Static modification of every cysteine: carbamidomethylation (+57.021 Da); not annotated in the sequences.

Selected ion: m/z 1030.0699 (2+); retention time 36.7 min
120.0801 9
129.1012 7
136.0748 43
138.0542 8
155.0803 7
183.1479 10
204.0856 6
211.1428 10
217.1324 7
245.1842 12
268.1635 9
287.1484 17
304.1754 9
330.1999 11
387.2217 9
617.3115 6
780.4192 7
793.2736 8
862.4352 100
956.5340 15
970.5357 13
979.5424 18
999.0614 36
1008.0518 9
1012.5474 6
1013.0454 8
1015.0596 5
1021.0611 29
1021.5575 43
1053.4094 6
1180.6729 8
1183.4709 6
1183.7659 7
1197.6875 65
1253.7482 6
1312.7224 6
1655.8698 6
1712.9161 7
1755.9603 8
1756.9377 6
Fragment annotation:
y3 +PIT: 330.20
y4 +G: 387.22
y11: 1197.69
y12 +D: 1312.72
y17: 1755.96
y18^2 +R: 956.53
b2 +FR: 304.18
b8: 862.44
b11^2 +QSR: 617.31
b14^2 +VLN: 780.42
b18^2: 970.54
y11-NH3: 1180.67
b2-NH3: 287.15
b15-NH3: 1655.87
b16-NH3: 1712.92
precursor-H2O^2: 1021.06
precursor-NH3^2: 1021.56
GP internal: 155.08
PI-CO internal: 183.15
PI internal: 211.14
LGP internal: 268.16
immonium F: 120.08
Putative peptide: FRSGSVIDQSRVLNLGPIT 0.99
Formula: C90H151N27O28; Calculated mass: 2058.1222 Da; Error: +1.5 ppm; Intensity explained: 67%; Cleavages seen: 9 of 18; Source protein: Uromodulin (UMOD, P07911); Species: Homo sapiens; Observed mass: 2058.125 Da

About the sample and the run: Sample species: Homo sapiens. Sample details: material: urine; clinical group: healthy; extract: endogenous peptide fraction (ultrafiltrate); fraction: fraction 7-9; method: LC-MS/MS, Q Exactive. The method of fragmentation was HCD.